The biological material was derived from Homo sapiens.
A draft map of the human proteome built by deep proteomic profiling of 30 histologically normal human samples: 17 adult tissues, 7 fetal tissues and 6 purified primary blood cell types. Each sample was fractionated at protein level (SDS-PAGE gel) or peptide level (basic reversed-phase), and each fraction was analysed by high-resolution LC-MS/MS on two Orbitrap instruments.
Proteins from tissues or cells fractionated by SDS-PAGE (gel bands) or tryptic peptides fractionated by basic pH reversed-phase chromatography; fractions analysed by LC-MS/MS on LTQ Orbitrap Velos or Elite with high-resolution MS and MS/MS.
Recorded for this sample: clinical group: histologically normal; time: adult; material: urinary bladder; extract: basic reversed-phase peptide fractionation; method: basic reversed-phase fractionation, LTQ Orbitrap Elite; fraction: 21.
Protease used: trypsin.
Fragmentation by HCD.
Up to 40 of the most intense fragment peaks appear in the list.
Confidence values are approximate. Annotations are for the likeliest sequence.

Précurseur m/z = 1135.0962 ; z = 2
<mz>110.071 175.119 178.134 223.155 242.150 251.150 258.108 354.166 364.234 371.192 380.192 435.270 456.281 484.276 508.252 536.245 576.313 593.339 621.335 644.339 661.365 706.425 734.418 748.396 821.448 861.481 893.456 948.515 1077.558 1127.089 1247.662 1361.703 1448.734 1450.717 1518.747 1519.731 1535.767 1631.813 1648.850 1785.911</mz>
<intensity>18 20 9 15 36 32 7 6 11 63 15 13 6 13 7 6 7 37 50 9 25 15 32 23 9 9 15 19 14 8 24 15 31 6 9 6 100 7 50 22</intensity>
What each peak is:
175.119 y1
435.270 y3
661.365 y5
748.396 y6
861.481 y7
948.515 y8
1077.558 y9
1247.662 y11
1361.703 y12
1448.734 y13
1535.767 y14
1648.850 y15
1785.911 y16
893.456 y16++
242.150 b2
371.192 b3
484.276 b4
621.335 b5
734.418 b6
821.448 b7
644.339 y5-NH3
1518.747 y14-NH3
1631.813 y15-NH3
354.166 b3-NH3
456.281 a4
593.339 a5
706.425 a6
223.155 int. LH-CO
251.150 int. LH
258.108 int. QE
364.234 int. LHL
380.192 int. ELH
508.252 int. QELH
110.071 imm. H
Best candidate: LQELHLSSNGLESLSPEFLR
Confidence: 99%
Runners-up: none found
Modifications: none | Molecular formula: C100H161N27O33 | Calculated mass: 2268.1750 Da | Error: +1.2 ppm | Backbone bonds with an ion: 15 of 19 | Organism: Homo sapiens | Precursor neutral mass: 2268.178 Da